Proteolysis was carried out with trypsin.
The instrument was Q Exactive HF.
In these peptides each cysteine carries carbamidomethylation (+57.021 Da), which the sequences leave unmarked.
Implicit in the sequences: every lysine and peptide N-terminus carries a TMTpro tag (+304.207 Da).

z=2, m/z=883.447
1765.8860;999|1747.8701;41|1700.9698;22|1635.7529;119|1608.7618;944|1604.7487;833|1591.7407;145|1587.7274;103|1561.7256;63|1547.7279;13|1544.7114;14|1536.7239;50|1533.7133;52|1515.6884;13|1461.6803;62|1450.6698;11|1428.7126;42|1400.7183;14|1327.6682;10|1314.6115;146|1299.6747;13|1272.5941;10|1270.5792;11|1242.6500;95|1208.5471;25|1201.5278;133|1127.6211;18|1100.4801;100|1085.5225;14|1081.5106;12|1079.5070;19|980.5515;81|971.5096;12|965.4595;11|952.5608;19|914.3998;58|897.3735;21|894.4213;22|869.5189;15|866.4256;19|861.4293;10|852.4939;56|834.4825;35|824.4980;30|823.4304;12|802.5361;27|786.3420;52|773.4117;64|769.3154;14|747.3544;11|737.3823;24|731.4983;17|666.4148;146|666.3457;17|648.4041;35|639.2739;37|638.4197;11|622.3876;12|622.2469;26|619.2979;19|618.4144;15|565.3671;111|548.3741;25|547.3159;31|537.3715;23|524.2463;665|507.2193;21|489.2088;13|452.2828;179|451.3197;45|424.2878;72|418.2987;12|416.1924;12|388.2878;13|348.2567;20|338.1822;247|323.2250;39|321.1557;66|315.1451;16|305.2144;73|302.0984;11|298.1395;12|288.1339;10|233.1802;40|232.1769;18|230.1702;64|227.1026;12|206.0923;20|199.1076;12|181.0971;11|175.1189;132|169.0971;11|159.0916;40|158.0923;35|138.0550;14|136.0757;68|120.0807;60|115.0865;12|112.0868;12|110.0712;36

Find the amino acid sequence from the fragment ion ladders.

The neutral mass of the precursor (m/z 883.447, 2+) is 1764.879 Da.

y ions in order from the C-terminus, measured from water plus a proton (19.018):
y1 175.1189: +156.1011 = R
y2 338.1822: +163.0633 = Y
y? 524.2463: +186.0641 = tentatively W, or A + D, or E + G, order unknown
y? 639.2739: +115.0276 = D
y? 786.3420: +147.0681 = F
y? 914.3998: +128.0578 = Q
y? 1100.4801: +186.0803 = W
y? 1201.5278: +101.0477 = T
y? 1314.6115: +113.0837 = L/I
Gap from the last y ion to MH+: 451.28 = F with the terminal +304.21

b ions in order from the N-terminus, measured from a proton (1.007):
b1 452.2828: +451.2755 = F with the terminal +304.21
b2 565.3671: +113.0843 = L/I
b3 666.4148: +101.0477 = T
b4 852.4939: +186.0791 = W
b5 980.5515: +128.0576 = Q
b6 1127.6211: +147.0696 = F
b7 1242.6500: +115.0289 = D
b8 1299.6747: +57.0247 = G
b9 1428.7126: +129.0379 = E
From: last b ion; to: whole peptide (MH+ - H2O); difference: 319.16 = tentatively R + Y, order unknown

For the matched peptide, FLTWQFDGEYR, the calculated mass is 1764.880 Da. The masses do not tell L from I, so that choice is not read from the ladders.

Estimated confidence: 99%
Peak assignments: imm(R-NH3) (112.0868), imm(F) (120.0807), imm(Y) (136.0757), y1-NH3 (158.0923), imm(W) (159.0916), y1 (175.1189), internal-DGE (302.0984), cleaved tag (305.2144), y2-NH3 (321.1557), y2 (338.1822), internal-TWQ (416.1924), a1 (424.2878), b1 (452.2828), y4-NH3 (507.2193), y4 (524.2463), a2 (537.3715), b2 (565.3671), y5-NH3 (622.2469), a3 (638.4197), y5 (639.2739), b3-H2O (648.4041), b3 (666.4148), y6-NH3 (769.3154), y6 (786.3420), a4 (824.4980), b4-H2O (834.4825), b4 (852.4939), y7-NH3 (897.3735), y7 (914.3998), a5 (952.5608), b5 (980.5515), y8 (1100.4801), b6 (1127.6211), y9 (1201.5278), b7 (1242.6500), b8 (1299.6747), y10 (1314.6115), a9 (1400.7183), b9 (1428.7126), p (1765.8860)